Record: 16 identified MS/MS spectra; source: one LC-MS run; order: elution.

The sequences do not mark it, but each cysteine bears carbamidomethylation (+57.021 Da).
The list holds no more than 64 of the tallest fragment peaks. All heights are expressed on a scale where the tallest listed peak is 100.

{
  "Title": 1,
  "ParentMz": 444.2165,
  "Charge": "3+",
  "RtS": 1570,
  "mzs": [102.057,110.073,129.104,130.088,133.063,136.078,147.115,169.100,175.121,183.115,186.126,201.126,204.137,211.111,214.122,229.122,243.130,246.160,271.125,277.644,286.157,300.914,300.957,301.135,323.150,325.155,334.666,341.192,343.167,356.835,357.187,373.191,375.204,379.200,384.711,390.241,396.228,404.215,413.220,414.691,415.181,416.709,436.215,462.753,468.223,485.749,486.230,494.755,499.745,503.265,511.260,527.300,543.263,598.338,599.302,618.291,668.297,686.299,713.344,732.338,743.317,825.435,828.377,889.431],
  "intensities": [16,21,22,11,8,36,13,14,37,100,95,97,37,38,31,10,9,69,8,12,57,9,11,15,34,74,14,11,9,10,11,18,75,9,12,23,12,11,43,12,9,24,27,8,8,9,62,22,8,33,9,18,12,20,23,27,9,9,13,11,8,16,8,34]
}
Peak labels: 102.057 is immonium E, 110.073 is immonium H, 136.078 is immonium Y, 175.121 is y1, 243.130 is y4-H2O++, 246.160 is y2, 301.135 is y5-NH3++, 323.150 is b3, 375.204 is y3, 414.691 is b7++, 415.181 is int(NHY), 503.265 is y4, 599.302 is b5, 618.291 is y5, 713.344 is b6, 732.338 is y6, 828.377 is b7
Sequences that fit: {"ANHYLNDQEAR": "99%"}
Cleavages seen: 7 of 10
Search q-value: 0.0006
Species: Carnobacterium divergens
Apparently also in the isolation window: EVNVGSM[+15.9949]AHSVGK [z=3] - 147.115 is y1, 204.137 is y2, 229.122 is b2, 343.167 is b3, 390.241 is y4, 527.300 is y5, 598.338 is y6, 889.431 is y9

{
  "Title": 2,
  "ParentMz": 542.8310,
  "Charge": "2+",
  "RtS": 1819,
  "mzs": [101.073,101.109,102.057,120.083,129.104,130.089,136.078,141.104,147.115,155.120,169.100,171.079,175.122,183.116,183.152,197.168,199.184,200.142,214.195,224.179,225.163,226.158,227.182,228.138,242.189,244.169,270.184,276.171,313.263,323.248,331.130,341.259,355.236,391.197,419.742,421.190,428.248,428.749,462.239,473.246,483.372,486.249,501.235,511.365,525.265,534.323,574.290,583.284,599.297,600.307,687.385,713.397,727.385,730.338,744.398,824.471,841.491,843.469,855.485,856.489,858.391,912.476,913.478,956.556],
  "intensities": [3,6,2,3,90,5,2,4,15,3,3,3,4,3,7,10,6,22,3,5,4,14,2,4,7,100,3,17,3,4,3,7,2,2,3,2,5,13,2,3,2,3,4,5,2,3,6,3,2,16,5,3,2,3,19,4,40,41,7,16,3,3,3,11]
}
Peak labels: 101.109 is a1, 129.104 is y1-H2O, 130.089 is y1-NH3, 147.115 is y1, 214.195 is a2, 224.179 is b2-H2O, 225.163 is b2-NH3, 226.158 is y2-H2O, 242.189 is b2, 244.169 is y2, 270.184 is int(IVG), 313.263 is a3, 323.248 is b3-H2O, 331.130 is int(TND), 341.259 is b3, 473.246 is y4, 483.372 is a5, 511.365 is b5, 574.290 is y5, 744.398 is y7, 824.471 is b8-NH3, 841.491 is b8, 843.469 is y8, 956.556 is y9
Sequences that fit: {"KIVGLTNDPK": "99%"}
Cleavages seen: 7 of 9
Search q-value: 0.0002

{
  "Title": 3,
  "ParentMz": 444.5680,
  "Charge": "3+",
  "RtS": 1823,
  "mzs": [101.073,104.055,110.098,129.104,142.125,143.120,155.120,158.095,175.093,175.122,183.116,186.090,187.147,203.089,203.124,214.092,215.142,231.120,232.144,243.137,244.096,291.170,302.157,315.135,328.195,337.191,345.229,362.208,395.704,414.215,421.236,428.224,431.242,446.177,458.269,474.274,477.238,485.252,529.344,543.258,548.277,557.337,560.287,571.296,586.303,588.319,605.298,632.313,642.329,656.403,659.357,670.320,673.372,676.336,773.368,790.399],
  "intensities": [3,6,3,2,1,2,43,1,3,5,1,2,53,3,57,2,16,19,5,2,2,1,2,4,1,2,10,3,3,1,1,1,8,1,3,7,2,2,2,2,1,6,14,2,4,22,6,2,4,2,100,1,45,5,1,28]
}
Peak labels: 428.224 is y4, 485.252 is y5, 586.303 is y6
Sequences that fit: {"[-17.0265]-QYTSVAITGSHGK": "85%"}
Cleavages seen: 3 of 12
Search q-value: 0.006
Species: Carnobacterium divergens

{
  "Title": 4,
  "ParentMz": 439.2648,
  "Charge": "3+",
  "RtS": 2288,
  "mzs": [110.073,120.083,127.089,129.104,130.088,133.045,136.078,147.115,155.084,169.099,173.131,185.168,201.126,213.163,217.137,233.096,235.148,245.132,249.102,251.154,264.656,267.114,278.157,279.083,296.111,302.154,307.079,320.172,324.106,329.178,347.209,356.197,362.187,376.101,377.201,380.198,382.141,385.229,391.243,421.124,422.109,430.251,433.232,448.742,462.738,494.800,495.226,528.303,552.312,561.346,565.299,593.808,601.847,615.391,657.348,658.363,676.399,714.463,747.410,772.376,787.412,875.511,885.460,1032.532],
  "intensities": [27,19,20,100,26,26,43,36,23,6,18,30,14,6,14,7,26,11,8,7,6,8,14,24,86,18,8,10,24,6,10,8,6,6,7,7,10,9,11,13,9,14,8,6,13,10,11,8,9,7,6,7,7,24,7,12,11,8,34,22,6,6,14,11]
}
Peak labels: 185.168 is a2, 213.163 is b2, 347.209 is y3, 494.800 is y9++, 552.312 is y10++, 561.346 is y5, 601.847 is y11++, 747.410 is y7, 875.511 is y8
Sequences that fit: {"LVDLKGETIATR": "90%"}
Cleavages seen: 7 of 11
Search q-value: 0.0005
Apparently also in the isolation window: KGPFIDEHLMK [z=3] - 147.115 is y1, 278.157 is y2, 391.243 is y3, 430.251 is b4, 528.303 is y4, 657.348 is y5, 658.363 is b6, 772.376 is y6, 787.412 is b7, 885.460 is y7, 1032.532 is y8

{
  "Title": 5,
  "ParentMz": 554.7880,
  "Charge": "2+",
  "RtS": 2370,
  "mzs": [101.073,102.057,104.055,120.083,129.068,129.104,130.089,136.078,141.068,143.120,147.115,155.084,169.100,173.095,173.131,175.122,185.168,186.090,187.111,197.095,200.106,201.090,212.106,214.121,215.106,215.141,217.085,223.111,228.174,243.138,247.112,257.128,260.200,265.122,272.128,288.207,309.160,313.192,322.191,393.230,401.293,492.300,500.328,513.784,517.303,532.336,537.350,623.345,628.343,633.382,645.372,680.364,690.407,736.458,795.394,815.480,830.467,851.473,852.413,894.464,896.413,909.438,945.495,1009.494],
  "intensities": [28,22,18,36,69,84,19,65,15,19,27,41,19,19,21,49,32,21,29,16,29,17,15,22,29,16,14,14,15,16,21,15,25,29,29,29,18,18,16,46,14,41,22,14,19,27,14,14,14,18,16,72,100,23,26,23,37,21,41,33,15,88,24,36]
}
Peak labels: 120.083 is immonium F, 130.089 is y1-NH3, 147.115 is y1, 185.168 is a2, 896.413 is y7, 1009.494 is y8
Sequences that fit: {"VLETFDQEK": "90%"}
Cleavages seen: 3 of 8
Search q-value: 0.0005

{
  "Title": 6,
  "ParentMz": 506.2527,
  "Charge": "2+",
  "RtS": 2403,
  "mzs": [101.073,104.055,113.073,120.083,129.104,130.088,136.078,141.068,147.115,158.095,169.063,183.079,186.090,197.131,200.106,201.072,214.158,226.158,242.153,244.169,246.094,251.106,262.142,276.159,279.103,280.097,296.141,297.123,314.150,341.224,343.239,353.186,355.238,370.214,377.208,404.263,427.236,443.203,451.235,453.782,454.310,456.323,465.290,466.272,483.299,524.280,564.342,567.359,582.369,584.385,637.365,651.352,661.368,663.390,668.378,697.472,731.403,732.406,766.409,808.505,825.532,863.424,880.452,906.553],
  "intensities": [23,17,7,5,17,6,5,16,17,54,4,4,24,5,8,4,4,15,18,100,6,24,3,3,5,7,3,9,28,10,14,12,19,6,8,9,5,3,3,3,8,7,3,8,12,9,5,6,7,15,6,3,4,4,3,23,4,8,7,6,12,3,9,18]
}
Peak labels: 104.055 is immonium M, 120.083 is immonium F, 129.104 is y1-H2O, 130.088 is y1-NH3, 147.115 is y1, 246.094 is b2, 276.159 is y2, 377.208 is y3, 524.280 is y4, 637.365 is y5, 766.409 is y6, 863.424 is y7-NH3, 880.452 is y7
Sequences that fit: {"MNELFTEK": "90%"}
Cleavages seen: 7 of 7
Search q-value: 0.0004
Apparently also in the isolation window: NAQIQLVPK [z=2] - 186.090 is b2, 244.169 is y2, 314.150 is b3, 343.239 is y3, 427.236 is b4, 456.323 is y4, 584.385 is y5, 668.378 is b6, 697.472 is y6, 825.532 is y7

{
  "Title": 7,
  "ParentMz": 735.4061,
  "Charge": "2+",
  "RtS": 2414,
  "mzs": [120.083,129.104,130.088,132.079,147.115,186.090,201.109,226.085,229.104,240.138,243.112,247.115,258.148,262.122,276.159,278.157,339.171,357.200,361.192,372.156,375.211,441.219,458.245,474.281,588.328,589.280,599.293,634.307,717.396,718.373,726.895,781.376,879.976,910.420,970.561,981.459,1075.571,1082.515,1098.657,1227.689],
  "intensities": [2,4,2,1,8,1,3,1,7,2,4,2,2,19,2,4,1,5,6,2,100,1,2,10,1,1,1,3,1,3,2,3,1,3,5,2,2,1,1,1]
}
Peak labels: 129.104 is y1-H2O, 130.088 is y1-NH3, 147.115 is y1, 226.085 is b2-NH3, 243.112 is b2, 258.148 is y2-H2O, 276.159 is y2, 372.156 is b3, 726.895 is precursor-NH3++, 970.561 is y8, 1098.657 is y9
Sequences that fit: {"NQEKPELELIEK": "90%"}
Cleavages seen: 5 of 11
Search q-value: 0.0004

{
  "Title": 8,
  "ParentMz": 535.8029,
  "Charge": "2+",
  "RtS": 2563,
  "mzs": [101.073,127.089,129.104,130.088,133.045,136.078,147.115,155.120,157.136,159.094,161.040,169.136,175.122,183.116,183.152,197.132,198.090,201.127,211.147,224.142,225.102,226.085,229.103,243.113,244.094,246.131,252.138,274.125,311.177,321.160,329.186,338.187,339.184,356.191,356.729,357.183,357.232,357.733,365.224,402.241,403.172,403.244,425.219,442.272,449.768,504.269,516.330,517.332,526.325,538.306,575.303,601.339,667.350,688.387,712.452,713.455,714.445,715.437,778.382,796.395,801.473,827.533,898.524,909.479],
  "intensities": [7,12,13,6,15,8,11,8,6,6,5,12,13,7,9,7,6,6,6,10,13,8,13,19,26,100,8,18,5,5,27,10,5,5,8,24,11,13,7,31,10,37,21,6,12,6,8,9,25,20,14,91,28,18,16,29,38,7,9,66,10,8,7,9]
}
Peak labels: 101.073 is a2, 175.122 is y1, 226.085 is b3-H2O, 244.094 is b3, 329.186 is a4, 357.183 is b4, 357.232 is y3-H2O, 601.339 is y5
Sequences that fit: {"AGDIIPEVTR": "99%"}
Cleavages seen: 4 of 9
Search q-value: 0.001

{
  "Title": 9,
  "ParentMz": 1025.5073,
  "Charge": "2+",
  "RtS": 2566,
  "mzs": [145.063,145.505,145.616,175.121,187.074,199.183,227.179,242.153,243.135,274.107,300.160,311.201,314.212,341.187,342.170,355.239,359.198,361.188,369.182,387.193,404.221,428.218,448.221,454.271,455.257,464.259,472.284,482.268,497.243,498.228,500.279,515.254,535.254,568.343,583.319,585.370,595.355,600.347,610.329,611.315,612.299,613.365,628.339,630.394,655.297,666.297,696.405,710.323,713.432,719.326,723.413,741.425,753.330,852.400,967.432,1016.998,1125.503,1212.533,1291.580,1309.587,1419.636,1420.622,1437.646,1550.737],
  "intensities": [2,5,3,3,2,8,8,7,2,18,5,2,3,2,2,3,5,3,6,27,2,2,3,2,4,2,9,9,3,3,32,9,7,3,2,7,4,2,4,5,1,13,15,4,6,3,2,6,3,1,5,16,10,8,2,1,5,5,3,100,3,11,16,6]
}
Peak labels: 145.063 is int(SG), 175.121 is y1, 187.074 is int(GE), 199.183 is a2, 227.179 is b2, 242.153 is int(IQ), 243.135 is int(EI), 274.107 is int(SGE), 300.160 is int(GEI), 314.212 is b3, 361.188 is y3, 387.193 is int(LSGE), 428.218 is int(GEIQ), 448.221 is y4, 472.284 is a5, 482.268 is b5-H2O, 500.279 is b5, 535.254 is y5, 585.370 is a6, 595.355 is b6-H2O, 613.365 is b6, 655.297 is y13++, 666.297 is y6, 710.323 is y14-H2O++, 713.432 is a7, 719.326 is y14++, 723.413 is b7-H2O, 741.425 is b7, 753.330 is y7, 852.400 is y8, 967.432 is y9, 1016.998 is precursor-NH3++, 1125.503 is y11, 1212.533 is y12, 1291.580 is y13-H2O, 1309.587 is y13, 1419.636 is y14-H2O, 1420.622 is y14-NH3, 1437.646 is y14, 1550.737 is y15
Sequences that fit: {"ILSGEIQPSTGDVSMSSGER": "99%"}
Cleavages seen: 15 of 19
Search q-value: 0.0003
Species: Carnobacterium divergens

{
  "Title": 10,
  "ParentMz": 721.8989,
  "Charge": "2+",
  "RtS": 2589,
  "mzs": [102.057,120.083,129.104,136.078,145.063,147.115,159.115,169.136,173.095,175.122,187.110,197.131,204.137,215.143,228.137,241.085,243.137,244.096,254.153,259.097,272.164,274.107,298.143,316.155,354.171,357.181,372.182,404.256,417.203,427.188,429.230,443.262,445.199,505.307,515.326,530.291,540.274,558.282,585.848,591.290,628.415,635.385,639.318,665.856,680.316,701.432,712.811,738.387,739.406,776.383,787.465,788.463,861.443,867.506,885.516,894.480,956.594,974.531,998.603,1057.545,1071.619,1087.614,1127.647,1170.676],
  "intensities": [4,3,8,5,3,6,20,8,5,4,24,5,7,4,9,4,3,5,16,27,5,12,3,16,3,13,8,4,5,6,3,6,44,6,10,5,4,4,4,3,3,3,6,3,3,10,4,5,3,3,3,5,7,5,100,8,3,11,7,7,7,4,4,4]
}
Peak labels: 102.057 is immonium E, 129.104 is y1-H2O, 147.115 is y1, 159.115 is a2, 169.136 is int(PV-CO), 187.110 is b2, 197.131 is int(PV), 215.143 is int(EI-CO), 241.085 is int(EE-H2O), 243.137 is int(EI), 259.097 is int(EE), 298.143 is b3-H2O, 316.155 is b3, 354.171 is int(EEI-H2O), 372.182 is int(EEI), 404.256 is y4, 417.203 is a4, 427.188 is b4-H2O, 443.262 is y9++, 445.199 is b4, 505.307 is y5, 530.291 is a5, 540.274 is b5-H2O, 558.282 is b5, 701.432 is y7, 788.463 is y8, 867.506 is y9-H2O, 885.516 is y9, 998.603 is y10, 1127.647 is y11
Sequences that fit: {"SVEEIPSPVTGTVK": "99%"}
Cleavages seen: 9 of 13
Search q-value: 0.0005
Apparently also in the isolation window: ATVVDAEKLPTLGK [z=2] - 173.095 is b2, 204.137 is y2, 272.164 is b3, 515.326 is y5, 628.415 is y6, 956.594 is y9, 1071.619 is y10

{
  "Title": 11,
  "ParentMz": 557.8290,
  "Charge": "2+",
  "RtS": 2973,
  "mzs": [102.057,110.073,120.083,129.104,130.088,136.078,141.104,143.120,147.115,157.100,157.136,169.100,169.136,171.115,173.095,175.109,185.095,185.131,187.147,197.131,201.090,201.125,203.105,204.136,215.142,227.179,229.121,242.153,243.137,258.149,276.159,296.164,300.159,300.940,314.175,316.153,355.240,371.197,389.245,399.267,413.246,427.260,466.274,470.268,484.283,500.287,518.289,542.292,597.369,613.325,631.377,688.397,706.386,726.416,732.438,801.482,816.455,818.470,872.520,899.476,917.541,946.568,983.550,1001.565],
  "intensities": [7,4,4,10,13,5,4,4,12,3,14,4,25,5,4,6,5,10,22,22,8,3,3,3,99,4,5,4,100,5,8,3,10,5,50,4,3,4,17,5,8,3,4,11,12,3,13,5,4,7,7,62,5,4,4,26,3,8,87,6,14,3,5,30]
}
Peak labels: 102.057 is immonium E, 129.104 is y1-H2O, 130.088 is y1-NH3, 143.120 is int(IG-CO), 147.115 is y1, 157.136 is int(AI-CO), 171.115 is int(IG), 173.095 is int(EA-CO), 185.131 is int(AI), 201.090 is int(EA), 215.142 is a2, 242.153 is int(AIG), 243.137 is b2, 258.149 is y2-H2O, 276.159 is y2, 296.164 is b3-H2O, 300.159 is int(GLE), 314.175 is b3, 355.240 is int(AIGL), 371.197 is int(EAIG), 389.245 is y3, 399.267 is a4, 413.246 is int(IGLE), 427.260 is b4, 466.274 is b5-H2O, 484.283 is b5, 518.289 is y4, 597.369 is b6, 631.377 is y5, 688.397 is y6, 726.416 is b7, 801.482 is y7, 872.520 is y8, 983.550 is y9-H2O, 1001.565 is y9
Sequences that fit: {"IEAIGLELEK": "99%"}
Cleavages seen: 9 of 9
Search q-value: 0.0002
Species: Carnobacterium divergens

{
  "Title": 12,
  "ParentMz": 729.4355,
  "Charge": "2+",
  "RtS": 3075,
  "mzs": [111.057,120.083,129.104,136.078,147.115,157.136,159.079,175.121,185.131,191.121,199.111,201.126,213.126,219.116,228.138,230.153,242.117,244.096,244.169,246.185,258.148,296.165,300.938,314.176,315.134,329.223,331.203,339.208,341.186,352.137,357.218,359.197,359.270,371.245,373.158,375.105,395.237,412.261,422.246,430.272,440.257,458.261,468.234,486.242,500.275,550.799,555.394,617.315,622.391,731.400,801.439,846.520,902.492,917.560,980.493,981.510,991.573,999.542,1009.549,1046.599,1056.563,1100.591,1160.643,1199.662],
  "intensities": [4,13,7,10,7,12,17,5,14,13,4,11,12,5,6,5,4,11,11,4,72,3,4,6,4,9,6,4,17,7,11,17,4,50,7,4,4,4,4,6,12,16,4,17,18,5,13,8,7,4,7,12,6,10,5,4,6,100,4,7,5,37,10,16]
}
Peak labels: 129.104 is y1-H2O, 136.078 is immonium Y, 147.115 is y1, 157.136 is a2, 185.131 is b2, 246.185 is y2, 359.270 is y3, 395.237 is b4-NH3, 412.261 is b4, 555.394 is y5, 846.520 is y7, 917.560 is y8, 1046.599 is y9, 1160.643 is y10
Sequences that fit: {"ALLNEAYQPVLVK": "90%"}
Cleavages seen: 9 of 12
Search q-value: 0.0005
Apparently also in the isolation window: TGVVTPTAIMDPVR [z=2] - 159.079 is b2, 175.121 is y1, 258.148 is b3, 357.218 is b4, 371.245 is y3, 617.315 is y5, 801.439 is y7, 902.492 is y8, 999.542 is y9, 1100.591 is y10, 1199.662 is y11

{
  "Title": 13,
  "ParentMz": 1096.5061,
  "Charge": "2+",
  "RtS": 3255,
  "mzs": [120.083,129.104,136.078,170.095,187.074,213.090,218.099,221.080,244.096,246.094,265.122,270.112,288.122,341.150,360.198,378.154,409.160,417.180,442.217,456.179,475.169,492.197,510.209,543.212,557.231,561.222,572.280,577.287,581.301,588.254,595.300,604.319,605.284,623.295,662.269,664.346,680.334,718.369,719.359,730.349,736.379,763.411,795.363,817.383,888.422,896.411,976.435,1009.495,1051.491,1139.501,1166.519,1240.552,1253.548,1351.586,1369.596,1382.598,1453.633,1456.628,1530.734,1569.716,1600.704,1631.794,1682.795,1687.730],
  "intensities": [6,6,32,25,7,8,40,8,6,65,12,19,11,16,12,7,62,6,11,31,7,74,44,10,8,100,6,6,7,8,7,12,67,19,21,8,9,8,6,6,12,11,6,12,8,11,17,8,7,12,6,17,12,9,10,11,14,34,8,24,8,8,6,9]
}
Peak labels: 136.078 is immonium Y, 187.074 is int(AD), 213.090 is int(PD), 218.099 is a2, 221.080 is y2, 244.096 is int(DGA), 246.094 is b2, 265.122 is int(YT), 270.112 is int(PDG), 288.122 is int(ADT), 341.150 is int(PDGA), 409.160 is b3, 456.179 is int(PDGAD), 492.197 is b4-H2O, 510.209 is b4, 543.212 is y6-H2O, 561.222 is y6, 595.300 is a5, 605.284 is b5-H2O, 623.295 is b5, 662.269 is y7, 718.369 is b6-H2O, 719.359 is b6-NH3, 736.379 is b6, 976.435 is y10, 1139.501 is y11, 1240.552 is y12, 1351.586 is y13-H2O, 1369.596 is y13, 1456.628 is y14, 1530.734 is b13, 1569.716 is y15, 1631.794 is b14, 1682.795 is y16
Sequences that fit: {"NMYTIISETYKADTPDGADS": "99%"}
Cleavages seen: 12 of 19
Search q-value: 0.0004
Species: Carnobacterium divergens

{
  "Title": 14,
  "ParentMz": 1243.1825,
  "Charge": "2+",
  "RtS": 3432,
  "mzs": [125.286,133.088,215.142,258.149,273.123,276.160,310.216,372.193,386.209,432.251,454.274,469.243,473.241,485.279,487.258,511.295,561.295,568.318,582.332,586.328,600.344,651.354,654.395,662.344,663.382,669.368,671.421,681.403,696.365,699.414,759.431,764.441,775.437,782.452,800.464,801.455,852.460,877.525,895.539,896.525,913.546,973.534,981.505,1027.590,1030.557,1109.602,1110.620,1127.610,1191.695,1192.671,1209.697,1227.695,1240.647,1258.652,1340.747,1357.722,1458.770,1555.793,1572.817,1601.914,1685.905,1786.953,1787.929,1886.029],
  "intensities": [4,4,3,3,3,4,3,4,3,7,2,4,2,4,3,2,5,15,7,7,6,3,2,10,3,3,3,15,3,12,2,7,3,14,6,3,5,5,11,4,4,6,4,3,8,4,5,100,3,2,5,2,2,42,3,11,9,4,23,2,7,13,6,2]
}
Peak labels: 215.142 is b2, 258.149 is y2-H2O, 273.123 is int(GSQ), 276.160 is y2, 310.216 is b3-H2O, 372.193 is int(GSQV), 386.209 is int(IGSQ), 432.251 is y4, 454.274 is b5-H2O, 561.295 is y5, 582.332 is b6-H2O, 600.344 is b6, 662.344 is y6, 671.421 is a7, 681.403 is b7-H2O, 699.414 is b7, 775.437 is y7, 782.452 is b8-H2O, 800.464 is b8, 895.539 is b9-H2O, 896.525 is b9-NH3, 913.546 is b9, 973.534 is y9, 1027.590 is b10, 1030.557 is y10, 1109.602 is y11-H2O, 1127.610 is y11, 1209.697 is b12-H2O, 1240.647 is y12-H2O, 1258.652 is y12, 1340.747 is b13-H2O, 1357.722 is y13, 1458.770 is y14, 1555.793 is y15-NH3, 1572.817 is y15, 1685.905 is y16, 1786.953 is y17, 1886.029 is y18
Sequences that fit: {"LTIGSQVTINTVMPGPTLTEGVEK": "99%"}
Cleavages seen: 16 of 23
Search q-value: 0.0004

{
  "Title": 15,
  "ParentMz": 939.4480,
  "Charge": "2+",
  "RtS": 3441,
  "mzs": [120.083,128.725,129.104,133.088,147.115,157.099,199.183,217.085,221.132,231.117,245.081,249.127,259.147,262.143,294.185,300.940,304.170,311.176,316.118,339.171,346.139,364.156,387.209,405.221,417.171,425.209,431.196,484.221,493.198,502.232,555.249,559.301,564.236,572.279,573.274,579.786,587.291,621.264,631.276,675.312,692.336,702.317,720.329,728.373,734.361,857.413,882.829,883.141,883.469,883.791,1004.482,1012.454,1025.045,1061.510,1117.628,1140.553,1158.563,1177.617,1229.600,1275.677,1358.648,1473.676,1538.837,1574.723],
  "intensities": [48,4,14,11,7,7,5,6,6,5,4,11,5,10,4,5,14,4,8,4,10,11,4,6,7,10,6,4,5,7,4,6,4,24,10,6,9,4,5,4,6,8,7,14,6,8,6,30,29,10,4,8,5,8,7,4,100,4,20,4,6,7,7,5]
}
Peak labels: 120.083 is immonium F, 129.104 is a2, 147.115 is y1, 157.099 is b2, 217.085 is int(TD), 221.132 is int(FT-CO), 231.117 is int(FT-H2O), 245.081 is int(DE), 249.127 is int(FT), 262.143 is y2, 304.170 is b3, 316.118 is int(DEA), 364.156 is int(FTD), 387.209 is b4-H2O, 405.221 is b4, 417.171 is int(TDEA), 425.209 is y3, 431.196 is int(PGFE), 493.198 is int(FTDE), 502.232 is b5-H2O, 555.249 is y4-NH3, 572.279 is y4, 579.786 is y10++, 587.291 is int(PGFEGV), 631.276 is b6-H2O, 692.336 is a7, 702.317 is b7-H2O, 720.329 is b7, 728.373 is y6, 857.413 is y7, 1004.482 is y8, 1061.510 is y9, 1140.553 is y10-H2O, 1158.563 is y10, 1229.600 is y11, 1358.648 is y12, 1473.676 is y13, 1574.723 is y14
Sequences that fit: {"GVFTDEAPGFEGVFYDK": "99%"}
Cleavages seen: 14 of 16
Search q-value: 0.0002
Species: Carnobacterium maltaromaticum

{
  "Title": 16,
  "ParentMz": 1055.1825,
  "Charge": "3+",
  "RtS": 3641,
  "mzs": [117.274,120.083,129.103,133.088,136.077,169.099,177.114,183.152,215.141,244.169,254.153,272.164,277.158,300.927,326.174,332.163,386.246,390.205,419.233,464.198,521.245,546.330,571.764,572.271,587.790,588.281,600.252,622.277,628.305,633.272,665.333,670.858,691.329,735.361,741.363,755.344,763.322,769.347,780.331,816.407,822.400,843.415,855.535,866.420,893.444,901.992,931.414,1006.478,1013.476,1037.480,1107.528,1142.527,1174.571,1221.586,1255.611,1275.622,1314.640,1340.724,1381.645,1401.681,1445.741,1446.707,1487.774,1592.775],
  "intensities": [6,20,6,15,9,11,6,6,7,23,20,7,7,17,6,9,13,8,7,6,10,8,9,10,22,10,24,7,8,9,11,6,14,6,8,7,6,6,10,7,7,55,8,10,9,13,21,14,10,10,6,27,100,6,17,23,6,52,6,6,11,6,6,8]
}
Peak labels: 120.083 is immonium F, 129.103 is y1-H2O, 136.077 is immonium Y, 169.099 is int(PA), 215.141 is int(LT), 244.169 is y2, 254.153 is int(GLT-H2O), 272.164 is int(GLT), 332.163 is int(PAY), 390.205 is int(FEI), 419.233 is int(FGLT), 571.764 is b10++, 572.271 is b10++ isotope, 587.790 is y10++, 600.252 is int(PLNCD), 628.305 is b11++, 633.272 is y5, 665.333 is b6, 843.415 is y7, 866.420 is b8, 1006.478 is y8, 1013.476 is b9, 1142.527 is b10, 1174.571 is y10, 1255.611 is b11, 1275.622 is y11, 1314.640 is b24-NH3++, 1445.741 is y13
Sequences that fit: {"LAHDIDSNFEIGCVFGLTPAYPLNCDPK": "90%"}
Cleavages seen: 12 of 27
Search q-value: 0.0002
Species: Carnobacterium divergens

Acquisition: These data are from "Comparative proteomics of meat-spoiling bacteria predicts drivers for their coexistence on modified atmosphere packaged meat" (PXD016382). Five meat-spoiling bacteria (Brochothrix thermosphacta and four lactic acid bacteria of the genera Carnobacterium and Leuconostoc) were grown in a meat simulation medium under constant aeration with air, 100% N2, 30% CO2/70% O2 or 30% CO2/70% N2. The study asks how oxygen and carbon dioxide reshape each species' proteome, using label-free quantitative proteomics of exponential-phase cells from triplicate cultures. Proteins were proteolysed with trypsin. Mass spectrometer: Q Exactive HF-X. Fragmentation method: HCD.